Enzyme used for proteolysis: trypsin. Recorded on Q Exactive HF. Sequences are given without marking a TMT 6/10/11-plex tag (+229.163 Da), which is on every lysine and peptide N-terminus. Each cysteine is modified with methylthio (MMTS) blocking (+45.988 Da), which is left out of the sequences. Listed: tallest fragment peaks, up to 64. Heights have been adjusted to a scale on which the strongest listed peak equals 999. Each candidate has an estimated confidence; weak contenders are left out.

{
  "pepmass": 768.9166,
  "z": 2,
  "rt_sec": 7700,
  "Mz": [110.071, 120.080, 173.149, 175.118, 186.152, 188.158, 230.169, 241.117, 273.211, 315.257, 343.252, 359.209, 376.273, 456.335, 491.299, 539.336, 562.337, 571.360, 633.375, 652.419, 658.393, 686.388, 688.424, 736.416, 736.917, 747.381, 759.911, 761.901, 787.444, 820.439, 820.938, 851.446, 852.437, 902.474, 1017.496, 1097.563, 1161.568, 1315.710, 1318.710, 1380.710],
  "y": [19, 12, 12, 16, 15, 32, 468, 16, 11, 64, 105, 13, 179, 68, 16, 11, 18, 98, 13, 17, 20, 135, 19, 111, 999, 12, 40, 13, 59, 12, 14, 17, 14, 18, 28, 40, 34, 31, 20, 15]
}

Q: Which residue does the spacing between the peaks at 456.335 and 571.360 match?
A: It works out to 115.025, which fits aspartate (D) (residue mass 115.027).

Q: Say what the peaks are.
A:
m/z 376.273: y1 +K
m/z 491.299: y2 +D
m/z 562.337: y3 +A
m/z 633.375: y4 +A
m/z 851.446: y6 +AM[Oxidation]
m/z 343.252: b1 +L
m/z 456.335: b2 +L
m/z 571.360: b3 +D
m/z 686.388: b4 +D
m/z 1161.568: b9
m/z 787.444: y6-CH4SO
m/z 902.474: y7-CH4SO
m/z 1017.496: y8-CH4SO
m/z 1097.563: b9-CH4SO
m/z 315.257: a1
m/z 658.393: a4
m/z 736.917: parent-CH4SO 2+
m/z 759.911: parent-H2O 2+
m/z 230.169: whole tag

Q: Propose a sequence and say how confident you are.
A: LLDDAM[Oxidation]AADK, 0.99

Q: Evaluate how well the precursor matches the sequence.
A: The calculated value is m/z 768.9208, and the resulting error is -5.5 ppm.

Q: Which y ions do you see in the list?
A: y1, y2, y3, y4 and y6.

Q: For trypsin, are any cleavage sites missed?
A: The peptide contains none.

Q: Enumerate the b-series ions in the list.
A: b1, b2, b3, b4 and b9.